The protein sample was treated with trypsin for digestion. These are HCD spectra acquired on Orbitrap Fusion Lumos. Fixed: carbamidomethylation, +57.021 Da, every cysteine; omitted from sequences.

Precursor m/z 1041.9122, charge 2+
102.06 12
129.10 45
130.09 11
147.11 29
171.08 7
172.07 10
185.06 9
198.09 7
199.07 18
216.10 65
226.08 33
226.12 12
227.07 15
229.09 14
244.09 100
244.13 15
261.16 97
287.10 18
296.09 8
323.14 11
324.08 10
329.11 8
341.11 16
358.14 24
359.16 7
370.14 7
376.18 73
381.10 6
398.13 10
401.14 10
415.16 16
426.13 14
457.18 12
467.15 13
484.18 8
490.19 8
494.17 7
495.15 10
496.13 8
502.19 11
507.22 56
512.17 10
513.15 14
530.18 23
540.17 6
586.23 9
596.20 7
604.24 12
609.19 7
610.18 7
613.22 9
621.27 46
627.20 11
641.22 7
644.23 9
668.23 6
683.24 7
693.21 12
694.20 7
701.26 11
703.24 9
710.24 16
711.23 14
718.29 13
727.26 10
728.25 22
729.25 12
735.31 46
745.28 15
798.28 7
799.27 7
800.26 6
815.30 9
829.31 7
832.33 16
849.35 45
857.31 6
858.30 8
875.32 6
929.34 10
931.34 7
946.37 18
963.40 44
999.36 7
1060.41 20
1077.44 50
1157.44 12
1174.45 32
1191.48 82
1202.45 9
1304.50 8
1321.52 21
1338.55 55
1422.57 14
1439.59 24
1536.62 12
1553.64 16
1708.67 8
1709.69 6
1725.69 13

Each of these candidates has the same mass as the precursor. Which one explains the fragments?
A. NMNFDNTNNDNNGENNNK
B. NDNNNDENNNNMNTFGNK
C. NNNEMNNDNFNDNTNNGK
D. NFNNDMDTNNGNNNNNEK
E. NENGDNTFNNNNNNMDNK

Answer E: NENGDNTFNNNNNNMDNK.

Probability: 99%
Explained peaks:
| m/z | ion |
|---|---|
| 147.11 | y1 |
| 261.16 | y2 |
| 376.18 | y3 |
| 507.22 | y4 |
| 621.27 | y5 |
| 735.31 | y6 |
| 849.35 | y7 |
| 963.40 | y8 |
| 1077.44 | y9 |
| 1191.48 | y10 |
| 1338.55 | y11 |
| 1439.59 | y12 |
| 1553.64 | y13 |
| 1725.69 | y15 |
| 244.09 | b2 |
| 358.14 | b3 |
| 415.16 | b4 |
| 530.18 | b5 |
| 644.23 | b6 |
| 745.28 | b7 |
| 129.10 | y1-H2O |
| 130.09 | y1-NH3 |
| 244.13 | y2-NH3 |
| 359.16 | y3-NH3 |
| 490.19 | y4-NH3 |
| 604.24 | y5-NH3 |
| 718.29 | y6-NH3 |
| 832.33 | y7-NH3 |
| 946.37 | y8-NH3 |
| 1060.41 | y9-NH3 |
| 1174.45 | y10-NH3 |
| 1321.52 | y11-NH3 |
| 1422.57 | y12-NH3 |
| 1536.62 | y13-NH3 |
| 1708.67 | y15-NH3 |
| 226.08 | b2-H2O |
| 227.07 | b2-NH3 |
| 341.11 | b3-NH3 |
| 398.13 | b4-NH3 |
| 512.17 | b5-H2O |
| 513.15 | b5-NH3 |
| 627.20 | b6-NH3 |
| 727.26 | b7-H2O |
| 728.25 | b7-NH3 |
| 875.32 | b8-NH3 |
| 216.10 | a2 |
| 172.07 | internal NG |
| 229.09 | internal NN |
| 287.10 | internal NGD |
| 401.14 | internal NGDN |
| 457.18 | internal NNNN |
| 102.06 | Imm-E |